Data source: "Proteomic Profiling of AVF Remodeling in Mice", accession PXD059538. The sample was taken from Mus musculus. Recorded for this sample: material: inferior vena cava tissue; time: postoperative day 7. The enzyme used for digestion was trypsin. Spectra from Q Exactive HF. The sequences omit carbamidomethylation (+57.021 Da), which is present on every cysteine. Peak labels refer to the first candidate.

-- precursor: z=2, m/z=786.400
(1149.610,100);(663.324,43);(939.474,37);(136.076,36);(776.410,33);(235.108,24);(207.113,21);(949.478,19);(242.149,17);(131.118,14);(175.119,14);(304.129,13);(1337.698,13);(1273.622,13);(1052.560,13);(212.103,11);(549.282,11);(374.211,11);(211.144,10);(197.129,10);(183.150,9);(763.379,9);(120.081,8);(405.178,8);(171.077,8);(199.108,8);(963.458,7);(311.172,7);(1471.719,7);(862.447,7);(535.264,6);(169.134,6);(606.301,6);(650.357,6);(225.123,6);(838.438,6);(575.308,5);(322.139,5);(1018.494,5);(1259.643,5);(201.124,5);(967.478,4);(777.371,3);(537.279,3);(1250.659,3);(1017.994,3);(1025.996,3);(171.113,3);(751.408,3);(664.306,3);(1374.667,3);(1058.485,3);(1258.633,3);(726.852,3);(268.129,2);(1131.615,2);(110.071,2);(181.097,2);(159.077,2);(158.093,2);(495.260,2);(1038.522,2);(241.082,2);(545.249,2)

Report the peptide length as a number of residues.
15 residues.

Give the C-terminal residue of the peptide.
R = arginine.

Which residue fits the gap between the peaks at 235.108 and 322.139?
With a residue mass of 87.032, serine (S) matches the gap of 87.031.

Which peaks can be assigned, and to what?
y1 +R (175.119) | y5 (535.264) | y6 +A (606.301) | y7 +G (663.324) | y8 +L (776.410) | y9 +Y (939.474) | y10 +L (1052.560) | y11 +P (1149.610) | y11 2+ (575.308) | y12 +T (1250.659) | y13 +S (1337.698) | b2 +YA (235.108) | b3 +S (322.139) | y1-NH3 (158.093) | b3-H2O (304.129) | b4-H2O (405.178) | a2 (207.113) | internal AS (159.077) | internal LG (171.113) | internal TP-H2O (181.097) | internal PL-CO (183.150) | internal TP (199.108) | internal PL (211.144) | internal LGA (242.149) | Y immonium (136.076)

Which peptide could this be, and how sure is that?
YASTPLYLGATAGMR (prob. 99%)

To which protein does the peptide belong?
Ectonucleoside triphosphate diphosphohydrolase 2 (Entpd2, O55026), residues 112 to 126.

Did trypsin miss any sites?
There are none.

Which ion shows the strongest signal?
At m/z 1149.610: y11, corresponding to the last 11 residues (PLYLGATAGMR), charge 1+.

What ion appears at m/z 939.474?
That peak, m/z 939.474, is y9: the last 9 residues (YLGATAGMR), charge 1+.